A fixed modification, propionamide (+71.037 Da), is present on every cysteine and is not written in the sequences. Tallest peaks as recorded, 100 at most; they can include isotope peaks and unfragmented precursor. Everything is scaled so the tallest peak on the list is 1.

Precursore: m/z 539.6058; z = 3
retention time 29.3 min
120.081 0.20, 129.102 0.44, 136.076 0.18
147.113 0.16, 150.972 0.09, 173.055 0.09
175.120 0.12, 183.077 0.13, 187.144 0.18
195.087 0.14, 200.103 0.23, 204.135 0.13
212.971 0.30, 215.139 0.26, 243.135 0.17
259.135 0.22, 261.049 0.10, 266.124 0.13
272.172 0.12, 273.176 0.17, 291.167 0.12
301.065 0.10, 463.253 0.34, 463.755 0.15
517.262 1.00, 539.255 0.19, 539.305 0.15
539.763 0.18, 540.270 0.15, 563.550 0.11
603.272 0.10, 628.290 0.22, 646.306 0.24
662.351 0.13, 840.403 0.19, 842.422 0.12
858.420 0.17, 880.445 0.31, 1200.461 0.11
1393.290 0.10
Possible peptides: {"KELEEAGTLEPESGK": 0.90}
Molecular formula: C68H113N17O28; Calculated mass: 1615.7941 Da; Bonds covered: 6 of 14; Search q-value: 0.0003; From protein: Nestin (NES, A0AAA9SDR8); Position in protein: 1312-1326; Measured neutral mass: 1615.796 Da
Annotated peaks: y5 = 517.262; y1-H2O = 129.102; y6 = 646.306; y5^2 = 259.135; y6-H2O = 628.290; b8-H2O = 840.403; b8 = 858.420; y1 = 147.113; y2 = 204.135; y8-H2O = 842.422; y3 = 291.167

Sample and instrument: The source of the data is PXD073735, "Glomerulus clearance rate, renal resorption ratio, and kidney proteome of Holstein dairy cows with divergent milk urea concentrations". The biological material was derived from Bos taurus. Sample conditions: strain: German Holstein; material: kidney cortex and medulla; medium: total mixed ration, 15% crude protein. The peptides come from proteins digested with trypsin. Tandem mass spectra were obtained on Q Exactive HF.